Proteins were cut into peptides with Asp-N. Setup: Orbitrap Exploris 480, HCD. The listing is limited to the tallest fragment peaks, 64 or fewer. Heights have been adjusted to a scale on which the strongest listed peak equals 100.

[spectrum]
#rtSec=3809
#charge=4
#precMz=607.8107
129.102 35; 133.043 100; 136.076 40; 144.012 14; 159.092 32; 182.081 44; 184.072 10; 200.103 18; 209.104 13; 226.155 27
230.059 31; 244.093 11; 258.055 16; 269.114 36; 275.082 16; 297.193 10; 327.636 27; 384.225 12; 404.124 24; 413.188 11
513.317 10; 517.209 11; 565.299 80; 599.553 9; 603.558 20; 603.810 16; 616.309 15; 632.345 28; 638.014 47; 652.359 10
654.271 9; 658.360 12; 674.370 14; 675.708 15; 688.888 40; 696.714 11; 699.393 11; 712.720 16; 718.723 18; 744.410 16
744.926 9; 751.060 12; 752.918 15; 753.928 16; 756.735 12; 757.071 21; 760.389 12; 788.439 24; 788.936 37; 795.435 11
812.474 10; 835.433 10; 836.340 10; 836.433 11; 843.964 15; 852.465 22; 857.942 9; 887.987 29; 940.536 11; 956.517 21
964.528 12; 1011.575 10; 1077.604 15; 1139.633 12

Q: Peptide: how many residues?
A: The peptide is 20 residues long.

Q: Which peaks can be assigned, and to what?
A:
133.043: a1
136.076: Y immonium
159.092: W immonium
182.081: y1
200.103: int. AQ
209.104: int. HA
226.155: int. PK
244.093: int. NE
258.055: b2-NH3
269.114: y2
275.082: b2
297.193: int. PKA
327.636: b5 2+
384.225: int. PKAS
404.124: b3
513.317: int. LKRD
517.209: b4
565.299: y5
603.558: precursor-NH3 4+
603.810: precursor-NH3 4+ isotope
632.345: y10 2+
638.014: y16 3+
654.271: b5
675.708: y17 3+
688.888: y11 2+
718.723: y18 3+
744.410: y12-NH3 2+
752.918: y12 2+
756.735: y19 3+
757.071: y19 3+ isotope
788.439: y13 2+
788.936: y13 2+ isotope
836.340: b7-NH3
836.433: y7
843.964: y14-NH3 2+
852.465: y14 2+
887.987: y15 2+
956.517: y16 2+
964.528: y8
1077.604: y9

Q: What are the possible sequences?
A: C(cam)NEIHAQAQLWLKRDPKASY
P(correct): 0.99

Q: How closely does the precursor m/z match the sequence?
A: Theoretical m/z = 607.8102, thus error = +0.8 ppm.

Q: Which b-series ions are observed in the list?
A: b2, b3, b4 and b5.